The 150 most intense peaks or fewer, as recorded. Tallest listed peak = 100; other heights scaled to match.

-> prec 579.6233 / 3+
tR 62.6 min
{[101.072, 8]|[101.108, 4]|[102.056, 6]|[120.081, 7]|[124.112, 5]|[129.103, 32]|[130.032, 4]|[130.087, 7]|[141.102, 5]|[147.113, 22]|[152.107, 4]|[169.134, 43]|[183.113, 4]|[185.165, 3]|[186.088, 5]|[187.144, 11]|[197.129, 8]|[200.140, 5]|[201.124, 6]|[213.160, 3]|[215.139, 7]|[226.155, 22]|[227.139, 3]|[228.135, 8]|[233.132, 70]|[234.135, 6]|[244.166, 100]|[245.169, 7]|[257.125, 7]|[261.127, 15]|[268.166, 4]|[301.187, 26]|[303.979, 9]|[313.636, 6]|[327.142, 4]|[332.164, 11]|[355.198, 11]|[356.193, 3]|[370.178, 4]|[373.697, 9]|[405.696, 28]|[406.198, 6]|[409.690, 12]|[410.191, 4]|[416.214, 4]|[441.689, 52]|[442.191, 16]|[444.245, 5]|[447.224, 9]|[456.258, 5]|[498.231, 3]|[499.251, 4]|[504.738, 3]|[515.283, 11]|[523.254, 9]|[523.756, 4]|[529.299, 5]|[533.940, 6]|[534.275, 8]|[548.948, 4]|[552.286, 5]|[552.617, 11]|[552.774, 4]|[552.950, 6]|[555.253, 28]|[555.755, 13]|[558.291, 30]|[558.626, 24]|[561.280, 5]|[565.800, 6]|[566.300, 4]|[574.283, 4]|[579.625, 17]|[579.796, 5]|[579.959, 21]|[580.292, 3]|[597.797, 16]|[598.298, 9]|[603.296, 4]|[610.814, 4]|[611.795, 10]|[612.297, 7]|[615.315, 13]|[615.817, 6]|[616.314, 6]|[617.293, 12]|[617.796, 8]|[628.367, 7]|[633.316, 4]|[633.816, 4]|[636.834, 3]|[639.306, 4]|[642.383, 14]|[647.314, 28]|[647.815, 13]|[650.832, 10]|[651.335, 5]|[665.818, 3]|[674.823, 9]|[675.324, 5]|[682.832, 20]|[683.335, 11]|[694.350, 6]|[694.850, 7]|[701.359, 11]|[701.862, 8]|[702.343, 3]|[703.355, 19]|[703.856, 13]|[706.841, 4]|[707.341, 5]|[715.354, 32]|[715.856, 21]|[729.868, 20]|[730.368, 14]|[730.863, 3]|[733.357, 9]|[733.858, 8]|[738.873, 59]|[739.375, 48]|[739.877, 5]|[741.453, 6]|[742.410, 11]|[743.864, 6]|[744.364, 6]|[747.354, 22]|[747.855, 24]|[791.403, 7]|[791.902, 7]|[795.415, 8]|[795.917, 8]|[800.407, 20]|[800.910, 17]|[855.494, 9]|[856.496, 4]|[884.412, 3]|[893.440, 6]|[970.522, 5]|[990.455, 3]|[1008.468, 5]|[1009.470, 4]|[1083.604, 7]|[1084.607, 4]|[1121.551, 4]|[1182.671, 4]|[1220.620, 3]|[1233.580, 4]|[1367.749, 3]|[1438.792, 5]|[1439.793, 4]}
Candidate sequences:
- M[+15.9949]IAGQVLDINLAAEPK plus a calcium ion in place of two protons (+37.947 Da), site not determined (0.90)
From protein: Heterogeneous nuclear ribonucleoproteins C1/C2 (Hnrnpc, Q9Z204)
Labelled peaks: Imm-Q = 101.072, Imm-K = 101.108, Imm-E = 102.056, y1-H2O = 129.103, y1-NH3 = 130.087, y1 = 147.113, b2-CH4SO = 197.129, y2-H2O = 226.155, y2-NH3 = 227.139, a2 = 233.132, a2 M+1 = 234.135, y2 = 244.166, y2 M+1 = 245.169, int AGQ = 257.125, b2 = 261.127, b3-CH4SO = 268.166, b3 = 332.164, y3-H2O = 355.198, int AGQV = 356.193, y4 = 444.245, y9^2+ = 504.738, y5 = 515.283, prec-CH4SO^3+ = 558.291, prec-CH4SO^3+ M+1 = 558.626, y10^2+ = 561.280, prec^3+ = 579.625, prec^3+ M+1 = 579.959, prec^3+ M+2 = 580.292, y11^2+ = 610.814, y6 = 628.367, y13-H2O^2+ = 694.350, y13-H2O^2+ M+1 = 694.850, y13^2+ = 703.355, y13^2+ M+1 = 703.856, y14-H2O^2+ = 729.868, y14-H2O^2+ M+1 = 730.368, y14-H2O^2+ M+2 = 730.863, y14^2+ = 738.873, y14^2+ M+1 = 739.375, y14^2+ M+2 = 739.877, y7 = 742.410, y15^2+ = 795.415, y15^2+ M+1 = 795.917, y8 = 855.494, y8 M+1 = 856.496, y9-H2O = 990.455, y9 = 1008.468, y9 M+1 = 1009.470, y10 = 1121.551, y11 = 1220.620

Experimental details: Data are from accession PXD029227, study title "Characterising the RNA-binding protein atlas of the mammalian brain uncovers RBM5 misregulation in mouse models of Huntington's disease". Source organism: Mus musculus. Conditions of this sample: material: brain hemisphere dissociated cells; genotype: wild type (R6/2 littermate); treatment: UV cross-linked (254 nm); extract: oligo(dT) pull-down of RNA-bound peptides; method: Q Exactive HF, C18 nanoLC, DDA. Digested with trypsin. Method used for fragmentation: HCD.